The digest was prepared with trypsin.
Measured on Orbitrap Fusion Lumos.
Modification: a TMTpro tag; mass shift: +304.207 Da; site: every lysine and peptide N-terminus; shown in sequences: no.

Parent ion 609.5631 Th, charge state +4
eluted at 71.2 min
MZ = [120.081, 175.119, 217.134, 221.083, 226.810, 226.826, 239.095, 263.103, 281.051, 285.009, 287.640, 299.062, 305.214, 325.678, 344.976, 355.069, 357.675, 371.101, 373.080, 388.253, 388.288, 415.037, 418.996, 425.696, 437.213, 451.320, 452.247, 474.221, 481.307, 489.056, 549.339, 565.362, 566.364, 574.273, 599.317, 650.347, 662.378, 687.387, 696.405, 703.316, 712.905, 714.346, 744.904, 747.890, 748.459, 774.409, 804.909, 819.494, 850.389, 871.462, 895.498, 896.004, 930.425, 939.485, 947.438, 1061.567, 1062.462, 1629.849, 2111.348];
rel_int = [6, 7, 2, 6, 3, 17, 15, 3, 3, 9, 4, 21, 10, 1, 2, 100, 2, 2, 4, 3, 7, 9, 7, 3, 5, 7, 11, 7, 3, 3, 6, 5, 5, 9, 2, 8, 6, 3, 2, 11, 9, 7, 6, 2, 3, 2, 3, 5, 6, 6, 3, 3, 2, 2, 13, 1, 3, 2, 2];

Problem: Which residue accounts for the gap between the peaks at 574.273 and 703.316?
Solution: The separation is 129.043, consistent with glutamate (E) at residue mass 129.043.

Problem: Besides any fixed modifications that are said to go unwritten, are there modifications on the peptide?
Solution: Yes, report oxidation on M1.

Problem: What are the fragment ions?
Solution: 175.12 y1+ | 437.21 y3+ | 574.27 y4+ | 287.64 y4++ | 703.32 y5+ | 850.39 y6+ | 425.70 y6++ | 947.44 y7+ | 474.22 y7++ | 1062.46 y8+ | 747.89 y9++ | 804.91 y10++ | 452.25 b1+ | 599.32 b2+ | 714.35 b3+ | 687.39 b6++ | 744.90 b7++ | 650.35 b3-CH4SO+ | 662.38 internal-NKD | 120.08 Imm-F | 305.21 tag ion

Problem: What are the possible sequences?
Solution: M[+15.9949]FDINKDPFEHFDR, 99%